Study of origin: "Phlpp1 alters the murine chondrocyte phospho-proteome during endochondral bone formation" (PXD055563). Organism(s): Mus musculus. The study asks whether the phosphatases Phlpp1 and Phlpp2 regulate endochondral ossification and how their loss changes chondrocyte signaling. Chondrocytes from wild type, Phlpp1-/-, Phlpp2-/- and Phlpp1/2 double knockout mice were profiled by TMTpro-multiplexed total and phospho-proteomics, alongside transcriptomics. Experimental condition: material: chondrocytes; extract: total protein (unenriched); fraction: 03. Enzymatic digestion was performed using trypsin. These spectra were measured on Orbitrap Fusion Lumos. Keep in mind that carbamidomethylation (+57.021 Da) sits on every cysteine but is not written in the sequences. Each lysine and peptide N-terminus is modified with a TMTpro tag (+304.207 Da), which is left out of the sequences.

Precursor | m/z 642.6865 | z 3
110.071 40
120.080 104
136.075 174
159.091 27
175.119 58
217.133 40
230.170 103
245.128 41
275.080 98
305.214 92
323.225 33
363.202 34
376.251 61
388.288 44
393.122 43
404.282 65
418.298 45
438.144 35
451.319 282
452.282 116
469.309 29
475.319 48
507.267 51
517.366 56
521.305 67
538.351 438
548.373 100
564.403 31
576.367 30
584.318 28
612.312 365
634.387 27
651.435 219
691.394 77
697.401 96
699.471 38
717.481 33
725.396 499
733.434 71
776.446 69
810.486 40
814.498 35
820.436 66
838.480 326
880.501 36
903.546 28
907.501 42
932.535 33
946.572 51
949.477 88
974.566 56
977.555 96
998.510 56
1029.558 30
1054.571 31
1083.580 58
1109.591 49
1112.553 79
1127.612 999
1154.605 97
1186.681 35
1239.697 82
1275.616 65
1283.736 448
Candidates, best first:
1. FCLICNYLSK, probability 0.99
PTMs: only the fixed ones; Formula: C75[13C]14H142N16[15N]4O22S2; Mass error: -1.2 ppm; Matched intensity: 46%; Bond coverage: 9 of 9; Source protein: Replication factor C subunit 5 (Rfc5, Q9D0F6); Residues: 150-159; Protein's organism: Mus musculus; Measured neutral mass: 1925.038 Da; Order not fixed by the main ion series: none
Ions assigned:
m/z 120.080: immonium F
m/z 136.075: immonium Y
m/z 275.080: CN internal
m/z 305.214: intact tag
m/z 438.144: CNY internal
m/z 451.319: y1
m/z 452.282: b1
m/z 538.351: y2
m/z 584.318: a2
m/z 612.312: b2
m/z 651.435: y3
m/z 697.401: a3
m/z 725.396: b3
m/z 810.486: a4
m/z 814.498: y4
m/z 838.480: b4
m/z 998.510: b5
m/z 1112.553: b6
m/z 1275.616: b7
Probable second peptide in the scan: AVTDEEPFLIFANR (3+, m/z 642.68): y1 175.119, b2 475.319, y4 507.267, b3 576.367, b4 691.394, y6 733.434, b5 820.436, y7 880.501, b6 949.477, y8 977.555